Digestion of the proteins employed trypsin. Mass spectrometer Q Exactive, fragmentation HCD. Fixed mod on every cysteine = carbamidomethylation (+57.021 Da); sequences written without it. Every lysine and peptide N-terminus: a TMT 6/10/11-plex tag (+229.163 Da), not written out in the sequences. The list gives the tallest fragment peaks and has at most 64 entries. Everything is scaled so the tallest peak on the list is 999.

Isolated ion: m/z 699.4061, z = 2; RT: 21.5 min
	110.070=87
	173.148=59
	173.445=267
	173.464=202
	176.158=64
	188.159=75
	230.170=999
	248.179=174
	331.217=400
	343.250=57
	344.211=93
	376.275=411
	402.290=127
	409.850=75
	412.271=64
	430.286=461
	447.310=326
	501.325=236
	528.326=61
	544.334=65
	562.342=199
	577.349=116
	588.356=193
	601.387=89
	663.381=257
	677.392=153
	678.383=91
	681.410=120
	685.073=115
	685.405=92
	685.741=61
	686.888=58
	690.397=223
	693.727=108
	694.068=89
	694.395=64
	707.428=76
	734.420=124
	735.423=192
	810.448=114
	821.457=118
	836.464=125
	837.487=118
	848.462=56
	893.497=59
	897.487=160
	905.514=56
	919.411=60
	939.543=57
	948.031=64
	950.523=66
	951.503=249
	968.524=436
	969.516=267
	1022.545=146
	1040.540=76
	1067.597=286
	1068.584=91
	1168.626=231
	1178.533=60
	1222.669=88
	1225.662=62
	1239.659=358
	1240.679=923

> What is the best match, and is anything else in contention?
TVASFTGEK
Assignment confidence: confident, 99%

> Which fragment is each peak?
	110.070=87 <?>
	173.148=59 <?>
	173.445=267 <?>
	173.464=202 <?>
	176.158=64 <?>
	188.159=75 <?>
	230.170=999 <cleaved tag>
	248.179=174 <?>
	331.217=400 <b1+>
	343.250=57 <?>
	344.211=93 <?>
	376.275=411 <y1+>
	402.290=127 <a2+>
	409.850=75 <?>
	412.271=64 <b2-H2O+>
	430.286=461 <b2+>
	447.310=326 <?>
	501.325=236 <b3+>
	528.326=61 <?>
	544.334=65 <y3-H2O+>
	562.342=199 <y3+>
	577.349=116 <?>
	588.356=193 <b4+>
	601.387=89 <?>
	663.381=257 <y4+>
	677.392=153 <?>
	678.383=91 <?>
	681.410=120 <?>
	685.073=115 <?>
	685.405=92 <?>
	685.741=61 <?>
	686.888=58 <?>
	690.397=223 <precursor-H2O++>
	693.727=108 <?>
	694.068=89 <?>
	694.395=64 <?>
	707.428=76 <a5+>
	734.420=124 <?>
	735.423=192 <b5+>
	810.448=114 <y5+>
	821.457=118 <?>
	836.464=125 <b6+>
	837.487=118 <?>
	848.462=56 <?>
	893.497=59 <b7+>
	897.487=160 <y6+>
	905.514=56 <?>
	919.411=60 <?>
	939.543=57 <?>
	948.031=64 <?>
	950.523=66 <y7-H2O+>
	951.503=249 <y7-NH3+>
	968.524=436 <y7+>
	969.516=267 <?>
	1022.545=146 <b8+>
	1040.540=76 <?>
	1067.597=286 <y8+>
	1068.584=91 <?>
	1168.626=231 <?>
	1178.533=60 <?>
	1222.669=88 <?>
	1225.662=62 <?>
	1239.659=358 <?>
	1240.679=923 <?>

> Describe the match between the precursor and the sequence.
theoretical_mz=699.4057; error=+0.6 ppm.

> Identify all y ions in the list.
y1, y3, y4, y5, y6, y7 and y8.